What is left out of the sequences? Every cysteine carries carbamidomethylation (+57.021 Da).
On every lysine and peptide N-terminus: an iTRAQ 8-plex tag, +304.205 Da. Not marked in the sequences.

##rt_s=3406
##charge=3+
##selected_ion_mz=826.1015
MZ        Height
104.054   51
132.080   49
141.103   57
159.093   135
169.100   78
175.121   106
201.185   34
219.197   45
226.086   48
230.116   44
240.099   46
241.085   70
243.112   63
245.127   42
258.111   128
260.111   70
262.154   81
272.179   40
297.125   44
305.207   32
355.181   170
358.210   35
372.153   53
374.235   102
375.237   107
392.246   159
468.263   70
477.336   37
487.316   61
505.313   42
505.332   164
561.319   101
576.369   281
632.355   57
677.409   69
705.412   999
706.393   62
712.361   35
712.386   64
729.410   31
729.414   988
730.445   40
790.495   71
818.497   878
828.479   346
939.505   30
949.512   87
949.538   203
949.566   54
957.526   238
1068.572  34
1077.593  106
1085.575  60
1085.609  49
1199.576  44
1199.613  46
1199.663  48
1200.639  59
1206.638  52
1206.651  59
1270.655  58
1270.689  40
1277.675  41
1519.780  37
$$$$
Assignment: SLAELMQEANQEVPAWLSR
Certainty: firm
Backbone bonds with an ion: 18 of 18 | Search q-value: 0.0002 | Residues the ladder does not order: none
Fragment ions: Imm-M 104.05 | int(PA-CO) 141.10 | Imm-W 159.09 | int(PA) 169.10 | y1 175.12 | int(QE-CO) 230.12 | int(QE-H2O) 240.10 | int(NQ) 243.11 | y2-NH3 245.13 | int(QE) 258.11 | y2 262.15 | int(PAW) 355.18 | y3-NH3 358.21 | int(NQE) 372.15 | y3 375.24 | b1 392.25 | int(PAWL) 468.26 | a2 477.34 | b2-H2O 487.32 | b2 505.33 | y4 561.32 | b3 576.37 | y5 632.36 | b4 705.41 | y6-NH3 712.39 | y6 729.41 | b5 818.50 | y7 828.48 | y8-H2O 939.51 | b6 949.54 | y8 957.53 | b7 1077.59 | y9 1085.58 | y10 1199.61 | b8 1206.64 | y11 1270.66 | b9 1277.68 | b11 1519.78

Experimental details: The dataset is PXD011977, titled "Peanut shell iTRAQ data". Derived from Arachis hypogaea. Sample details: run type: fraction series; material: shell; extract: high-pH reversed-phase peptide fraction; itraq channels: mixed treatment conditions. Peptides were produced with trypsin as the protease. Which instrument? TripleTOF 5600.